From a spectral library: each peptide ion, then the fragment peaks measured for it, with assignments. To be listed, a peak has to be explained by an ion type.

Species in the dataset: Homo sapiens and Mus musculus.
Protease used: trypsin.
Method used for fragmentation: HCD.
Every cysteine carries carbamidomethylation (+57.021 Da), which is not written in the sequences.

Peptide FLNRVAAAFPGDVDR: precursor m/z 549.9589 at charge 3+
112.087 9 imm. R-NH3
120.081 100 imm. F
175.118 25 y1
242.150 9 int. VAA
329.661 37 y6²⁺
351.203 28 b6²⁺
389.214 8 y3
504.237 6 y4
561.268 21 y5
658.316 58 y6
772.452 10 b7
805.388 7 y7
815.494 11 a8
843.488 42 b8
990.559 12 b9
Reliability: 99%